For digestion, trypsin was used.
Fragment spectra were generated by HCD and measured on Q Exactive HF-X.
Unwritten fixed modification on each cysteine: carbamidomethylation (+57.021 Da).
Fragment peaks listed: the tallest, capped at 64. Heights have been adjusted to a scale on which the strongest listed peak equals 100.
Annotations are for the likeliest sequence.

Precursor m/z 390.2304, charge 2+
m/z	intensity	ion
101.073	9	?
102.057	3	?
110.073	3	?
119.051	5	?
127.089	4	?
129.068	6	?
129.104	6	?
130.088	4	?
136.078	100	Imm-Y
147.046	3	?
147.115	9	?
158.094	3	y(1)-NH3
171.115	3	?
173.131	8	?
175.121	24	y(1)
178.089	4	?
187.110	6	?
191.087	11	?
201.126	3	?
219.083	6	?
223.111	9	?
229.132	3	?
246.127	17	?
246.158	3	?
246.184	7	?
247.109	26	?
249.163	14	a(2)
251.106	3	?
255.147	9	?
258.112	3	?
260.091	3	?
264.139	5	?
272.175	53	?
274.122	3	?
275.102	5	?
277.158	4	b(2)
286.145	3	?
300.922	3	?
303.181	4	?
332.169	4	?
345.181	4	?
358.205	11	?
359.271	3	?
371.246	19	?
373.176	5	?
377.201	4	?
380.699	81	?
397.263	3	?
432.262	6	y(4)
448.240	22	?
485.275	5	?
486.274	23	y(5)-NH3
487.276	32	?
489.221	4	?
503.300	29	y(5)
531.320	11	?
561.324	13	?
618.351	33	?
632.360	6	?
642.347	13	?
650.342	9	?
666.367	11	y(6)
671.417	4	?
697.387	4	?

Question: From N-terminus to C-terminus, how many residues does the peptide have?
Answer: Residue count: 7.

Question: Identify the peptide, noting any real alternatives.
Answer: IYAVASR [95%]

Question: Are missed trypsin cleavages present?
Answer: None were missed.

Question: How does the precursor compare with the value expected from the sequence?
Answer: A theoretical m/z of 390.2241 puts the error at +16.0 ppm.

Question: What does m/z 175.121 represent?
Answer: Peak at m/z 175.121, assigned y(1): the last residue (R), charge 1+.